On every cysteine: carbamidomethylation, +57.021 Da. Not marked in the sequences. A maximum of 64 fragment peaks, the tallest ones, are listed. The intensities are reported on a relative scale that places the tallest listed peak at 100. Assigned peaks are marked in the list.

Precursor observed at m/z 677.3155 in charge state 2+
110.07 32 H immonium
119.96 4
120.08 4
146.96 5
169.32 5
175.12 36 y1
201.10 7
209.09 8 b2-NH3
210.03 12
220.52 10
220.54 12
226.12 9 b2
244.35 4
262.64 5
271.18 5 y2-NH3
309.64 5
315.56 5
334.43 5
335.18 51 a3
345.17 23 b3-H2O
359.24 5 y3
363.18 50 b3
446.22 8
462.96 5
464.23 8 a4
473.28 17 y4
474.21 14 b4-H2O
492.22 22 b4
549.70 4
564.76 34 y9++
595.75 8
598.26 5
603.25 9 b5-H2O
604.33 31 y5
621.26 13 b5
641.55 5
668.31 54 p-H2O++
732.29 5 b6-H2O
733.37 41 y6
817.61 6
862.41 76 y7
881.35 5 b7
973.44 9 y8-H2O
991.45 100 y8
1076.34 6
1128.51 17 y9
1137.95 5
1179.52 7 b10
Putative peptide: KN(-17.03)HEEEMNALR (tentative, 40%); alternatively something else (tentative, 60%)
Measured neutral mass: 1352.616 Da

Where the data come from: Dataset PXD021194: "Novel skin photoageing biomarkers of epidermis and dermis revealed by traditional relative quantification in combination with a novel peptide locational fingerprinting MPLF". Species: Homo sapiens. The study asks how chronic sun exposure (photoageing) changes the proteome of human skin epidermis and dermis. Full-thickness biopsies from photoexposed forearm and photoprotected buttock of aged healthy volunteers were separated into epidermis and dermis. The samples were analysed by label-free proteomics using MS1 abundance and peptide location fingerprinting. The sample: material: skin epidermis. Digestion of the proteins employed trypsin. MS/MS on Q Exactive, fragmentation by HCD.